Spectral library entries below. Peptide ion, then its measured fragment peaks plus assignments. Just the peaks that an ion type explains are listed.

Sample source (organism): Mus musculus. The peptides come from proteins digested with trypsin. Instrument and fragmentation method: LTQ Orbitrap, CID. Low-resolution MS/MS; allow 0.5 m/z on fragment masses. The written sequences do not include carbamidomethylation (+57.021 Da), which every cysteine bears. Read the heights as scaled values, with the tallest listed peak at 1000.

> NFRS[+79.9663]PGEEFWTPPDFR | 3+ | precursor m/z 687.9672
262.2 = 47 "b2"
305.2 = 36 "y2-NH3"
316.4 = 83 "y5^2"
322.1 = 304 "y2"
523.9 = 195 "b9-H3PO4^2"
533.5 = 110 "y8^2"
534.2 = 48 "y4"
572.6 = 232 "b9^2"
585.2 = 120 "b4"
597.9 = 52 "y9^2"
616.7 = 62 "b10-H3PO4^2"
631.4 = 1000 "y5"
632.3 = 184 "y5 M+1"
666.1 = 506 "b10^2"
667.1 = 590 "b11-H3PO4^2"
707.3 = 412 "b11-H2O^2"
716.6 = 291 "b11^2"
732.3 = 472 "y6"
733.5 = 214 "y6 M+1"
764.8 = 101 "b12^2 or b13-H3PO4^2"
862.1 = 354 "b14-H2O^2"
870.8 = 474 "b14^2"
901.0 = 97 "y14^2"
918.5 = 226 "y7"
997.5 = 63 "b8"
1144.6 = 68 "b9"
1145.4 = 58 "b9 M+1"
Estimated confidence: 99%

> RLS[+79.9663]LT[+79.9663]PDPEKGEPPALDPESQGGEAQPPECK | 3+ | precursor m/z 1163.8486
630.4 = 98 "y5"
757.4 = 71 "y14^2"
828.3 = 37 "b6"
875.0 = 40 "b15^2"
943.2 = 60 "b7"
944.3 = 13 "b7 M+1"
958.4 = 34 "y8"
989.2 = 122 "b17^2"
1003.7 = 175 "y19^2"
1072.5 = 44 "y10"
1131.3 = 1000 "parent-H3PO4^3"
1238.0 = 65 "b22^2"
1273.9 = 75 "y24^2"
1282.2 = 58 "b24-H3PO4^2"
1366.7 = 37 "b25^2"
1385.5 = 46 "b12-H3PO4"
1430.4 = 282 "b27-H3PO4^2 or b26^2"
1483.4 = 157 "b12"
1484.5 = 25 "b12 M+1"
1513.5 = 230 "y14"
1514.4 = 45 "y14 M+1"
1958.7 = 46 "b17-H2O"
Estimated confidence: 99%